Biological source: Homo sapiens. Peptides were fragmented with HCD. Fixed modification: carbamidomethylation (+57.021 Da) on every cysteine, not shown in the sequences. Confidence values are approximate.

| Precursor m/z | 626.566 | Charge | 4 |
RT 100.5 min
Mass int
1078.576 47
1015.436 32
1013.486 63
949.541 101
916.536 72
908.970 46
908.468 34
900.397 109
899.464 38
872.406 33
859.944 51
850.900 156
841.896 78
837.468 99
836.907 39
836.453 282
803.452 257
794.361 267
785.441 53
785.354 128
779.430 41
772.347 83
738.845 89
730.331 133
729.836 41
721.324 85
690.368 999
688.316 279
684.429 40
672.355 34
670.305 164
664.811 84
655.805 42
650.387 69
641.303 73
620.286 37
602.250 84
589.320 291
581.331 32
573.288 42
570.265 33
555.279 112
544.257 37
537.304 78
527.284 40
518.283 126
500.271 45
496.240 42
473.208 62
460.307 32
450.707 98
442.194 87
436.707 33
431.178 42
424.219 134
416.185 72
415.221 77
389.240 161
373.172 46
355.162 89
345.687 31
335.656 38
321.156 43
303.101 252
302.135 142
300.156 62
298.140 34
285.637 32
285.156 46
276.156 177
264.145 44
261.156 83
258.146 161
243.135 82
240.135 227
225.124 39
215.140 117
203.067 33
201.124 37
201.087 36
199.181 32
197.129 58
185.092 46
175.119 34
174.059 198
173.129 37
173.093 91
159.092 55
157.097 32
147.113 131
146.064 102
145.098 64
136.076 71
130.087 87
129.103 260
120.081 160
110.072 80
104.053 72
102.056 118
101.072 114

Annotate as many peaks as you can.
101.072 (Imm-Q) | 102.056 (a1) | 104.053 (Imm-M) | 110.072 (Imm-H) | 120.081 (Imm-F) | 129.103 (y1-H2O) | 130.087 (y1-NH3) | 145.098 (internal TA-CO) | 147.113 (y1) | 157.097 (internal PS-CO) | 173.093 (internal TA) | 173.129 (internal SL-CO) | 185.092 (internal PS) | 197.129 (internal LT-H2O) | 201.087 (internal AE) | 201.124 (internal SL) | 203.067 (internal DS) | 215.140 (internal LT) | 225.124 (internal EI-H2O) | 240.135 (b2-H2O) | 243.135 (internal EI) | 258.146 (b2) | 276.156 (y2) | 302.135 (internal TAE) | 335.656 (b6-H2O 2+) | 345.687 (y6 2+) | 355.162 (b3-H2O) | 373.172 (b3) | 389.240 (y3) | 415.221 (internal LTAE) | 431.178 (internal DSLD) | 436.707 (b8 2+) | 442.194 (b4-H2O) | 500.271 (y4-H2O) | 518.283 (y4) | 555.279 (b5-H2O) | 570.265 (internal PSFTH) | 573.288 (b5) | 589.320 (y5) | 620.286 (b11-H2O 2+) | 641.303 (internal PSFTHA) | 655.805 (b12-H2O 2+) | 664.811 (b12 2+) | 670.305 (b6-H2O) | 672.355 (y6-H2O) | 688.316 (b6) | 690.368 (y6) | 721.324 (b13-H2O 2+) | 730.331 (b13 2+) | 785.441 (y7-H2O) | 794.361 (b14 2+) | 803.452 (y7) | 841.896 (b15-H2O 2+) | 850.900 (b15 2+) | 859.944 (y15 2+) | 872.406 (b8) | 899.464 (y16-H2O 2+) | 908.468 (y16 2+) | 908.970 (y16 2+ isotope) | 916.536 (y8)

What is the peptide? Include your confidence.
EKDSLDPSFTHAMQLLTAEIEK
P(correct): 0.99

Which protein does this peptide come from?
KH domain-containing, RNA-binding, signal transduction-associated protein 1 (KHDRBS1, Q07666), residues 110 to 131.

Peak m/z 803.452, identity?
The signal at m/z 803.452 is annotated y7: the last 7 residues (LTAEIEK), charge 1+.